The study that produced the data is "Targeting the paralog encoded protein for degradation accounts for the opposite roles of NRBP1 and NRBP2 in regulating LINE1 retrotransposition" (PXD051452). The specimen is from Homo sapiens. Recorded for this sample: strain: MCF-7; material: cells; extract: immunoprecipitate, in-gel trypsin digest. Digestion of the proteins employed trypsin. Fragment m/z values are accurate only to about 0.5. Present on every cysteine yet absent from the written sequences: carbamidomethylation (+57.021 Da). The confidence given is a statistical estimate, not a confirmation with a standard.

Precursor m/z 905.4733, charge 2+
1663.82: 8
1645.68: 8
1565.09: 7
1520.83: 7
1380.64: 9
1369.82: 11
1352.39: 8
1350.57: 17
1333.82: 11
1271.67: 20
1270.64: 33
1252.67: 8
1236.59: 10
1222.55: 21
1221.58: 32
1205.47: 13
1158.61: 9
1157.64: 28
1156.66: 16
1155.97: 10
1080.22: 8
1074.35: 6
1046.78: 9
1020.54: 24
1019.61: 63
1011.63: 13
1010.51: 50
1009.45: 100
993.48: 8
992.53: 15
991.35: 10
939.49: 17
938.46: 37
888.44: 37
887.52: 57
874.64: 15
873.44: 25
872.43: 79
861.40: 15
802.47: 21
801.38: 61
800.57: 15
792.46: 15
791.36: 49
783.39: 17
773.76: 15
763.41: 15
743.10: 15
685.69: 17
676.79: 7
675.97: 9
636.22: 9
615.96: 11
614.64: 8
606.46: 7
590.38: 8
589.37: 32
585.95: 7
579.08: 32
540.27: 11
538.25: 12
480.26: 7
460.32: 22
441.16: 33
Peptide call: [+26.0157]-VSLDVNHFAPDELTVK [probable, 85%]; alternatively something unlisted [outside chance, 15%]
Monoisotopic mass: 1808.9309 Da
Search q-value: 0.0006
Source protein: Heat shock protein beta-1 (HSPB1, P04792)
Protein positions: 97-112
Protein's organism: Homo sapiens
Ions assigned: b4+ = 441.16, y4+ = 460.32, b5+ = 540.27, y10++ = 579.08, y5+ = 589.37, y5+ isotope = 590.38, b6-H2O+ = 636.22, b12++ = 675.97, y13++ = 743.10, a7+ = 763.41, y7-H2O+ = 783.39, b7+ = 791.36, b7+ isotope = 792.46, y7+ = 801.38, y7+ isotope = 802.47, y8+ = 872.43, y8+ isotope = 873.44, b8+ = 938.46, b8+ isotope = 939.49, b9-NH3+ = 992.53, b9-NH3+ isotope = 993.48, b9+ = 1009.45, b9+ isotope = 1010.51, y9+ = 1019.61, y9+ isotope = 1020.54, y10+ = 1156.66, b11+ = 1221.58, b11+ isotope = 1222.55, y11-H2O+ = 1252.67, y11+ = 1270.64, y11+ isotope = 1271.67, b12+ = 1350.57, y12+ = 1369.82, b15-H2O+ = 1645.68, b15+ = 1663.82